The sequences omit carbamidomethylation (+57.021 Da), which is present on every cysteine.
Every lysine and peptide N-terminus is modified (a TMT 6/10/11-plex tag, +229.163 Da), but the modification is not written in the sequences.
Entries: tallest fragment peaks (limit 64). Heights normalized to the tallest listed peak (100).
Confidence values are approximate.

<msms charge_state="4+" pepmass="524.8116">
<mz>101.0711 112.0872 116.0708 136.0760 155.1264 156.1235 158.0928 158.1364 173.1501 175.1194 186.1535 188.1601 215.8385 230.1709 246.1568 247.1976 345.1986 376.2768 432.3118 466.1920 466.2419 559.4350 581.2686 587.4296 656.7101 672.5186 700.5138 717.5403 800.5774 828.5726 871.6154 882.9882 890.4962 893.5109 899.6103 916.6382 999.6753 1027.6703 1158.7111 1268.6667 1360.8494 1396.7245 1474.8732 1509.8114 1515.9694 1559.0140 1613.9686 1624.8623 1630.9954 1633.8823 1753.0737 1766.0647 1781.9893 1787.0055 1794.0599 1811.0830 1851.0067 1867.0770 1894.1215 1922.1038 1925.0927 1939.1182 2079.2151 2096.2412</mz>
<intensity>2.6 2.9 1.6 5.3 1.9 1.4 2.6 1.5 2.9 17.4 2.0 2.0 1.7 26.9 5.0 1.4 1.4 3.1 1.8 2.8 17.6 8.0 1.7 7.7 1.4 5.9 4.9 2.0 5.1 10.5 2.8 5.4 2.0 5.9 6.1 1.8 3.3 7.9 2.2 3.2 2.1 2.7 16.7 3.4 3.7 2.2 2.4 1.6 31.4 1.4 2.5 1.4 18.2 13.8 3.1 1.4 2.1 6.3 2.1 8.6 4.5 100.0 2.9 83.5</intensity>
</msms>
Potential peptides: {"KLQAQMKDYQR": "99%"}
Monoisotopic mass: 2095.2181 Da
Error: -0.4 ppm
Backbone bonds with an ion: 10 of 10
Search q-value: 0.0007
Source protein: Myosin-10 (MYH10, P35580)
Position in protein: 1649-1659
Species: Homo sapiens
Neutral mass: 2095.217 Da
Fragment ions:
175.12  y(1)
466.24  y(3)
581.27  y(4)
1268.67  y(8)
1396.72  y(9)
1509.81  y(10)
587.43  b(1)
700.51  b(2)
828.57  b(3)
899.61  b(4)
1027.67  b(5)
1158.71  b(6)
1515.97  b(7)
1631.00  b(8)
1794.06  b(9)
1922.10  b(10)
158.09  y(1)-NH3
1613.97  b(8)-NH3
559.44  a(1)
672.52  a(2)
800.58  a(3)
871.62  a(4)
999.68  a(5)
1766.06  a(9)
1894.12  a(10)
2096.24  prec
101.07  imm. Q
112.09  imm. R-NH3
136.08  imm. Y
230.17  cleaved tag

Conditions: Sample origin: Homo sapiens. The sample: strain: iPSC line with NKX2-1 GFP and SFTPC tdTomato reporters; material: iPSC-derived alveolar epithelial type 2 cells; genotype: doxycycline-inducible KRAS G12D in AAVS1; extract: whole proteome; tmt mix: doxycycline vs vehicle. Protease: trypsin. The experiment used Q Exactive HF-X as its mass spectrometer. Fragment peaks have been charge-reduced to 1+ wherever their charge could be determined.